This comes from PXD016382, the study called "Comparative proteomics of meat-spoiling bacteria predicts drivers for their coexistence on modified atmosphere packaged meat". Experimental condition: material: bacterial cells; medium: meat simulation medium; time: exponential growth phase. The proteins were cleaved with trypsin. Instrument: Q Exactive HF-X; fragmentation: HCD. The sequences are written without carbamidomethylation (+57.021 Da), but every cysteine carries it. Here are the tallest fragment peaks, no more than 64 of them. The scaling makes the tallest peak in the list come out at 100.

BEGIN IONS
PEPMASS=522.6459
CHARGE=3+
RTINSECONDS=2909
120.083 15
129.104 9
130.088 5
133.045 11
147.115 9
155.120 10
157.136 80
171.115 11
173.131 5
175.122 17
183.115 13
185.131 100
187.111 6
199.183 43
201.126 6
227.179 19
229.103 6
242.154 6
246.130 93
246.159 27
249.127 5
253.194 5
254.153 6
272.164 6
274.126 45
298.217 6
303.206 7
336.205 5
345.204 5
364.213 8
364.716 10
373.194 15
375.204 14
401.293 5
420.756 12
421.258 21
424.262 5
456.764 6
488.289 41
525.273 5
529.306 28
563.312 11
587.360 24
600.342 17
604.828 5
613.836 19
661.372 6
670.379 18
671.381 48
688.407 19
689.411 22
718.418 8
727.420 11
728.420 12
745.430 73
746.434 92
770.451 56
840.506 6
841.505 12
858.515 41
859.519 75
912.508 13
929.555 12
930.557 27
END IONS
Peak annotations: y1 at 175.122 | y3 at 401.293 | y6 at 718.418 | y8 at 912.508 | y11++ at 563.312 | y12++ at 613.836 | y13++ at 670.379 | b2 at 227.179 | y5-NH3 at 600.342 | y12-H2O++ at 604.828 | y13-H2O++ at 661.372 | a2 at 199.183
Candidate: IILTGGVGHTTDLLR
How sure: good
Alternative assignments: none found
Mods: none | Calculated mass: 1564.8937 Da | Precursor error: +14.1 ppm | Cleavages seen: 7 of 14 | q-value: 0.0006 | Protein's organism: Carnobacterium divergens | Neutral mass: 1564.916 Da | Stretches of unproven order: G5-V7, G8-H9, T10-D12
Looks chimeric with: LALGTVIEAR [z=2] - b2 at 185.131 | y2 at 246.159 | b3 at 298.217 | y3 at 375.204 | y4 at 488.289 | y5 at 587.360 | y6 at 688.407 | y7 at 745.430 | y8 at 858.515 | y9 at 929.555